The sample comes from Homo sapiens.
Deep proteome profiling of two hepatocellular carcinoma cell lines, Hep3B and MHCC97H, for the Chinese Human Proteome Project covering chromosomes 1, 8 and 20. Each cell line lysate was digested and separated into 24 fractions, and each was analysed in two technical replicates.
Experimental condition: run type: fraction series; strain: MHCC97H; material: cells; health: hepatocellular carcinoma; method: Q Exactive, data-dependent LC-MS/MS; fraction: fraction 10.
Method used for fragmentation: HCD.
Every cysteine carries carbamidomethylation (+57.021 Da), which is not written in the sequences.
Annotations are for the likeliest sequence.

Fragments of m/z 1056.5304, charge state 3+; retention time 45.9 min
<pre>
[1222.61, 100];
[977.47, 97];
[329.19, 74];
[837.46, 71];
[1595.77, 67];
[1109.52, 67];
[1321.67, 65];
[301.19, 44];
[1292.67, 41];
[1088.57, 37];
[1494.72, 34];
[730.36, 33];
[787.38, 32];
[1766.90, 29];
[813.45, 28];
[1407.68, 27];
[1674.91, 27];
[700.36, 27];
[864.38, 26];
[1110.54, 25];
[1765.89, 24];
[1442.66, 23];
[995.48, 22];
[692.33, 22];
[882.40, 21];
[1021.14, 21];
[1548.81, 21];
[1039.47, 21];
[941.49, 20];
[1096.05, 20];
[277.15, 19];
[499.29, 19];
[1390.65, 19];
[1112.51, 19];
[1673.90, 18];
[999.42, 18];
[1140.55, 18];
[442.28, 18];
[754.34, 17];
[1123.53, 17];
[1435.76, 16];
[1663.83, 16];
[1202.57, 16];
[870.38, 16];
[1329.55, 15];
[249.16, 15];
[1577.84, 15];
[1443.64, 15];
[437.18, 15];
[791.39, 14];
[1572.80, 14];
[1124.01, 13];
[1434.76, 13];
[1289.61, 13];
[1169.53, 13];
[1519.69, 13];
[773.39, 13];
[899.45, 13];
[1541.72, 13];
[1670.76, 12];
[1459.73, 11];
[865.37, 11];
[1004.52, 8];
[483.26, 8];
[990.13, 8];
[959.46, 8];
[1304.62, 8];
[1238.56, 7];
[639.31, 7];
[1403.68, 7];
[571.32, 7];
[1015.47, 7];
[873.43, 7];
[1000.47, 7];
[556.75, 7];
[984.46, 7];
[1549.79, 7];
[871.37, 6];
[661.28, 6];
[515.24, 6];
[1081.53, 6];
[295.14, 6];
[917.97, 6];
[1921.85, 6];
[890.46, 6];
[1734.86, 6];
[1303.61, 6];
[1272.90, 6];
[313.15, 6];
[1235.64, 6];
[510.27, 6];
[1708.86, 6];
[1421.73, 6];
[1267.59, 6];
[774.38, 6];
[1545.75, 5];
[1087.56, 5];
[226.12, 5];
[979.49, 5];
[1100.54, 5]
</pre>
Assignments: 226.12 -> int PGA, 277.15 -> y5-18^2+, 313.15 -> int PGAS, 329.19 -> y3, 442.28 -> y4, 483.26 -> int PGASLG, 571.32 -> y5, 692.33 -> int PHESQI, 700.36 -> y6, 730.36 -> b15^2+, 813.45 -> y7, 864.38 -> b8, 941.49 -> y8, 959.46 -> b9-18, 977.47 -> b9, 1087.56 -> y21-17^2+, 1088.57 -> y9, 1096.05 -> y21^2+, 1202.57 -> b12, 1235.64 -> y10, 1289.61 -> b13, 1292.67 -> y11, 1390.65 -> y12-17, 1407.68 -> y12, 1459.73 -> b15, 1494.72 -> y13, 1572.80 -> b16, 1595.77 -> y14, 1708.86 -> y15, 1765.89 -> y16, 1766.90 -> y16 13C
Match: PSTPHESQIPGASLGITSDGFFQLEELPGR
Assignment confidence: 0.99
Modified residues: none | Molecular formula: C140H215N37O47 | Monoisotopic mass: 3166.5571 Da | Share of listed intensity explained: 40% | Species: Homo sapiens | Precursor neutral mass: 3166.569 Da